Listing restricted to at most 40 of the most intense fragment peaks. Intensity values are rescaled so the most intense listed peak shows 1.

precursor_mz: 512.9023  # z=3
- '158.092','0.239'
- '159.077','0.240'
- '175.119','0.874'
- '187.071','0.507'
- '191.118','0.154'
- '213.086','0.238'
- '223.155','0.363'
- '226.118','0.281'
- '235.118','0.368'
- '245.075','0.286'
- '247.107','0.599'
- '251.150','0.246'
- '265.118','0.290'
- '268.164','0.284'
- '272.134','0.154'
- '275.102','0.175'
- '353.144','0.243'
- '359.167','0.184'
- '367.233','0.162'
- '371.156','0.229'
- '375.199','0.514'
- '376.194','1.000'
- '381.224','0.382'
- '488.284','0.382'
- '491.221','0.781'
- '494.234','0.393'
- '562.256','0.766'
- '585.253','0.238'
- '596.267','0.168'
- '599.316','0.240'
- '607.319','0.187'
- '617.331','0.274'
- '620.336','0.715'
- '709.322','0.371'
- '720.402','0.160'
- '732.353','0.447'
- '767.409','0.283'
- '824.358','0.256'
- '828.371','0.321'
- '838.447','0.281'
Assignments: {"y1-17": 158.092, "y1": 175.119, "b2-18": 226.118, "y2-17": 272.134, "y3-17": 359.167, "int PDGT": 371.156, "y3": 376.194, "y4": 491.221, "y5": 562.256, "int PDGTVD": 585.253, "b6-18": 596.267, "y6": 709.322, "y7": 824.358, "b8": 828.371}
Ranked matches:
1. DKPDGTVDFADSNR - 0.90
Error: -0.1 ppm | Explained intensity: 41% | Bonds covered: 6 of 13
Probable second peptide in the scan: HINELLKNPETNPYPHK (4+), giving b2 251.150, y3 381.224, b4 494.234, b5 607.319, b6 720.402

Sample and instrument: Organism: Madurella mycetomatis. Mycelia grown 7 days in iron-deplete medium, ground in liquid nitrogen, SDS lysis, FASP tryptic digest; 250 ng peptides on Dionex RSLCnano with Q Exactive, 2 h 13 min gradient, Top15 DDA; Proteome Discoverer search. Sample conditions: strain: MM55; material: mycelia; treatment: iron limitation; time: 7 days; medium: iron-deplete yeast nitrogen base with glucose and glutamine, pH 6.5; extract: SDS lysate, FASP tryptic digest. The digest was prepared with trypsin. Spectra were recorded on Q Exactive using HCD fragmentation.